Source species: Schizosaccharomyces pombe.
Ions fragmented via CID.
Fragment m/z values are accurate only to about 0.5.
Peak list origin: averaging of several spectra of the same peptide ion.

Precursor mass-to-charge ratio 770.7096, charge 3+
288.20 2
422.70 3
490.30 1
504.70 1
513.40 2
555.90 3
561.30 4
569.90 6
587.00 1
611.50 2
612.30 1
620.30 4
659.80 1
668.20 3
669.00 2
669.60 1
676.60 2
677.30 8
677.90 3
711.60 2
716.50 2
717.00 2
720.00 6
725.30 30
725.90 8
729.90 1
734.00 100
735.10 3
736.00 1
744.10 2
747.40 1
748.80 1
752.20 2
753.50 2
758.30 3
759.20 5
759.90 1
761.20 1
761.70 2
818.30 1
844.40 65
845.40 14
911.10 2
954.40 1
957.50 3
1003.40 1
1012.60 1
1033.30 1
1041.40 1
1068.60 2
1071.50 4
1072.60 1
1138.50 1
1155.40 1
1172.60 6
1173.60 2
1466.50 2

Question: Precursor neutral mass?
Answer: Evaluating 3 × (m/z − 1.00728) gives 2309.107 Da.

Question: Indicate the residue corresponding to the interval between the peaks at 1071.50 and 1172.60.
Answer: With a residue mass of 101.05, threonine (T) matches the gap of 101.10.

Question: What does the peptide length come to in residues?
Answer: Residues: 21.

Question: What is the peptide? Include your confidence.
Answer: QNAAHEIM(ox)NITNIPADASDLR
Confidence in the match: secure, 99%
Close rivals: none close

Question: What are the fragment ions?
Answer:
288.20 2 ?
422.70 3 y8++
490.30 1 ?
504.70 1 ?
513.40 2 ?
555.90 3 ?
561.30 4 y5+
569.90 6 b10++
587.00 1 ?
611.50 2 b11-H2O++
612.30 1 ?
620.30 4 b11++
659.80 1 ?
668.20 3 ?
669.00 2 ?
669.60 1 ?
676.60 2 ?
677.30 8 b12++
677.90 3 ?
711.60 2 ?
716.50 2 ?
717.00 2 ?
720.00 6 ?
725.30 30 b13-NH3++ or b13-H2O++
725.90 8 ?
729.90 1 ?
734.00 100 b13++
735.10 3 ?
736.00 1 ?
744.10 2 ?
747.40 1 ?
748.80 1 ?
752.20 2 ?
753.50 2 ?
758.30 3 ?
759.20 5 ?
759.90 1 ?
761.20 1 ?
761.70 2 ?
818.30 1 ?
844.40 65 y8+
845.40 14 y8+ 13C
911.10 2 ?
954.40 1 ?
957.50 3 y9+
1003.40 1 ?
1012.60 1 ?
1033.30 1 ?
1041.40 1 ?
1068.60 2 b20++
1071.50 4 y10+
1072.60 1 y10+ 13C
1138.50 1 b10+
1155.40 1 ?
1172.60 6 y11+
1173.60 2 y11+ 13C
1466.50 2 ?

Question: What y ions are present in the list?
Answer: y5, y8, y9, y10 and y11.